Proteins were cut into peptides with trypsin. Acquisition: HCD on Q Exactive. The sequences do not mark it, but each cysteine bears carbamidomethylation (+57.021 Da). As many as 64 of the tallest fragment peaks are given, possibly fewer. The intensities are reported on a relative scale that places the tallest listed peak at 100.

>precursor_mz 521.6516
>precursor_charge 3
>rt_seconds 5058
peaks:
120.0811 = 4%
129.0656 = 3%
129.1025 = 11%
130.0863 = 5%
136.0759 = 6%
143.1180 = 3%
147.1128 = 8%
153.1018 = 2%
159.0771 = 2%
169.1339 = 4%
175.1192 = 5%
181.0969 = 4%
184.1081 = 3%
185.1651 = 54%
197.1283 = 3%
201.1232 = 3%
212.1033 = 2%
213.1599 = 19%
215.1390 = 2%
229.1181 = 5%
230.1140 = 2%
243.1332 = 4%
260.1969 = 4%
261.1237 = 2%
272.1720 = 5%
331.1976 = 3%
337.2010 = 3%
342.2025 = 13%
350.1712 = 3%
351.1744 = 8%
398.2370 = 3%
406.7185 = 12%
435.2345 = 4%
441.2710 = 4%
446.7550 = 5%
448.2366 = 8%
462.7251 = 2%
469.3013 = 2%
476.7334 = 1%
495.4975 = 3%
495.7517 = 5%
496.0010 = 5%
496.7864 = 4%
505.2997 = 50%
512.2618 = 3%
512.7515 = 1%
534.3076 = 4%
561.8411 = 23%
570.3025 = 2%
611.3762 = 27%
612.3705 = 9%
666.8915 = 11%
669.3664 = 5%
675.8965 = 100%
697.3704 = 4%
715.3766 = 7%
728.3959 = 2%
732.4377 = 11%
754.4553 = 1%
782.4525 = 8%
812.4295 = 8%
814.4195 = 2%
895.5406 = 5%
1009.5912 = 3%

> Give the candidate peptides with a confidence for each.
VIEVLPATKPSRPR (0.99)

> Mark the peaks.
y1: 175.1192
a2: 185.1651
internal-EV-CO: 201.1232
b2: 213.1599
internal-IE-CO: 215.1390
internal-EV: 229.1181
internal-IE: 243.1332
y2: 272.1720
b3: 342.2025
internal-PATK: 398.2370
b4: 441.2710
y9-NH3++: 496.7864
y9++: 505.2997
y10++: 561.8411
y11++: 611.3762
y12-H2O++: 666.8915
y12++: 675.8965
y13++: 732.4377
y9: 1009.5912

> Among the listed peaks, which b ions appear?
b2, b3 and b4.

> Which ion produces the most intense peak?
At m/z 675.8965 the ion is y12++, which denotes the last 12 residues (EVLPATKPSRPR), charge 2+.

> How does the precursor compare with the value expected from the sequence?
Theoretical m/z 521.6507; mass error +1.6 ppm.

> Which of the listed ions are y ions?
y1, y2, y9, y10, y11, y12 and y13.